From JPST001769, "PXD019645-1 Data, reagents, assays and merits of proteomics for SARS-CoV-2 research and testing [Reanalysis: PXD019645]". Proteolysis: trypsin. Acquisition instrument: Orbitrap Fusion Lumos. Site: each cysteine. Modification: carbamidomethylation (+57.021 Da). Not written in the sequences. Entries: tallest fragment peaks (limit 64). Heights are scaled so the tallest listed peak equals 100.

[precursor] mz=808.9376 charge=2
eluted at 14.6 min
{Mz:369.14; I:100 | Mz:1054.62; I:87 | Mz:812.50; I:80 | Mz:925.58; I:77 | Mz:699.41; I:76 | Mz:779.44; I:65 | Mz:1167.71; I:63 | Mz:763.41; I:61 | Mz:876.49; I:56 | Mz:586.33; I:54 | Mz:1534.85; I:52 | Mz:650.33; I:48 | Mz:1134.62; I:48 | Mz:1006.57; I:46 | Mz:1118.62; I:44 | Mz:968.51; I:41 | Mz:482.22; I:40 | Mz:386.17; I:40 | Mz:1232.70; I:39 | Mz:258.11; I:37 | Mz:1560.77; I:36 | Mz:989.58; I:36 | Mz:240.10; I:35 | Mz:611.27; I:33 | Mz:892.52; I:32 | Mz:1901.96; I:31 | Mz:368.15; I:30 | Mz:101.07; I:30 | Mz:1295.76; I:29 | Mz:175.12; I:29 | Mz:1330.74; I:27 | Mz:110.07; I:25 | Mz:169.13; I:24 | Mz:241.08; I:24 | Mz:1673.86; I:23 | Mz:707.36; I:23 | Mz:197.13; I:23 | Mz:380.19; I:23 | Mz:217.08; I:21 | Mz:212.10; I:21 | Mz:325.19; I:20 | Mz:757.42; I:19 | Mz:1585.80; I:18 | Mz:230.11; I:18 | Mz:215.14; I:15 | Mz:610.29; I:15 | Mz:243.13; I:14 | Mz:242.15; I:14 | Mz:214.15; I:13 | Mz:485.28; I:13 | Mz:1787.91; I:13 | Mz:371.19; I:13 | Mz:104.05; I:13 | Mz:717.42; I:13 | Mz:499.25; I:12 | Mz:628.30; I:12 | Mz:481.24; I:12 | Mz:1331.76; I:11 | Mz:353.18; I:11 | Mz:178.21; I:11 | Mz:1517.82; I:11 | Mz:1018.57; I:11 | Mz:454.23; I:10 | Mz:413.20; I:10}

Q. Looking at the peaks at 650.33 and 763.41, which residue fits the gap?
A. Gap: 113.08 | Match: leucine or isoleucine (L/I) | Residue mass: 113.08

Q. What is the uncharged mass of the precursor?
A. 1615.861 Da, where the mass equals 2 times (m/z − 1.00728).

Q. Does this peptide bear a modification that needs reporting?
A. Reportable modification: yes; oxidation on M12.

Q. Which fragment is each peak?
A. a1+ 101.07, Imm-M 104.05, y1+ 175.12, a2+ 230.11, b2-H2O+ 240.10, b2-NH3+ 241.08, b2+ 258.11, internal EQL-H2O 353.18, b3-H2O+ 368.15, b3-NH3+ 369.14, internal EQL 371.19, b3+ 386.17, b4-H2O+ 481.24, b4-NH3+ 482.22, y4-CH4SO+ 485.28, b4+ 499.25, y5-CH4SO+ 586.33, b5-H2O+ 610.29, b5+ 628.30, y5+ 650.33, y6-CH4SO+ 699.41, y6+ 763.41, y7-CH4SO+ 812.50, y7+ 876.49, y8-CH4SO+ 925.58, y8+ 989.58, y9-CH4SO+ 1054.62, y9+ 1118.62, y10-CH4SO+ 1167.71, y11-CH4SO+ 1295.76

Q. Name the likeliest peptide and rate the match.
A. QEQLELLITNLM(+15.99)R
ID confidence: high
Other possibilities: none